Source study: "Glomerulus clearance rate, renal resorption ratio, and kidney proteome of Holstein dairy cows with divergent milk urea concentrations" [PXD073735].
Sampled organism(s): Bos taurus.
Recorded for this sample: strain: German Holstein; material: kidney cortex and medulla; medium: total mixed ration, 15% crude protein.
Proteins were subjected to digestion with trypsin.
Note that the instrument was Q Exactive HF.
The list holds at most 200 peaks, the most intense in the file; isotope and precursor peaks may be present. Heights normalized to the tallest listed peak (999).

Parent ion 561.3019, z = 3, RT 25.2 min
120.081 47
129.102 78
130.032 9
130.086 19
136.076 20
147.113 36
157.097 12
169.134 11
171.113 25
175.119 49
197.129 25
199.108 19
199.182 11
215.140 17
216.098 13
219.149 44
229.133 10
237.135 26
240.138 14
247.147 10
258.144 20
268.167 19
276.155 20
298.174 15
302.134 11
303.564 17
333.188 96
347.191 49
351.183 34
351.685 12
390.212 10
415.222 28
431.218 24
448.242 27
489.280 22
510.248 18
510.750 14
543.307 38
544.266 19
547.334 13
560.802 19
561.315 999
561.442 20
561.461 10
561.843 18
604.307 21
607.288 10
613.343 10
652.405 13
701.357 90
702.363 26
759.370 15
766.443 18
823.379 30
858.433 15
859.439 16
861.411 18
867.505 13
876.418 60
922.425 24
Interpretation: KPVVIDNTNPDVQSR [0.99]
Molecular formula: C71H120N22O25
Share of listed intensity explained: 13%
Cleavages seen: 8 of 14
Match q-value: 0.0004
From protein: Polynucleotide kinase 3'-phosphatase (PNKP, A0AAA9TS03)
Identified fragments:
  701.357 y6
  175.119 y1
  351.183 y6^2
  702.363 y6 M+1
  489.280 y4
  604.307 y5
  766.443 b7
  652.405 b6
  867.505 b8
  351.685 y6^2 M+1
  390.212 y3